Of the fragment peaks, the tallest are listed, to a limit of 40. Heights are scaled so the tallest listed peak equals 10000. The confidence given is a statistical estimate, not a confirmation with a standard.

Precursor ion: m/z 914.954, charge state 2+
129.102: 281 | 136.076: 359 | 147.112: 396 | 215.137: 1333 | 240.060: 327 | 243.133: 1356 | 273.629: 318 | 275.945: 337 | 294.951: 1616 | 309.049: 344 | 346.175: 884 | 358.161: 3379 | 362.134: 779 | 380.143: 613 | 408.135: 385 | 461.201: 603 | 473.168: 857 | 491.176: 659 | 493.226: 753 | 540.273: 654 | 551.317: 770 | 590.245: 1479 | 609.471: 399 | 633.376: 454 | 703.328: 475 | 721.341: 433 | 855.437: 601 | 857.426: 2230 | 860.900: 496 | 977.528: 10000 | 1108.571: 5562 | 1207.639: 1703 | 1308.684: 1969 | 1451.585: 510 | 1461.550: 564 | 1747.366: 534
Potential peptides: {"IEDYTVMPESIQYIK": "99%"}
PTMs: none; Monoisotopic mass: 1827.8965 Da; Intensity explained: 66%; Protein: Interleukin-1 receptor-like 2 (IL1RL2, Q9HB29); Protein's organism: Homo sapiens
Fragment ions:
| m/z | ion |
|---|---|
| 129.102 | y1-18 |
| 136.076 | Imm-Y |
| 147.112 | y1 |
| 215.137 | a2 |
| 243.133 | b2 |
| 358.161 | b3 |
| 362.134 | internal DYT-18 |
| 380.143 | internal DYT |
| 551.317 | y4 |
| 703.328 | b6-18 |
| 721.341 | b6 |
| 977.528 | y8 |
| 1108.571 | y9 |
| 1207.639 | y10 |
| 1308.684 | y11 |

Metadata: Source species: Homo sapiens. The protease used was trypsin. Fragmented using HCD.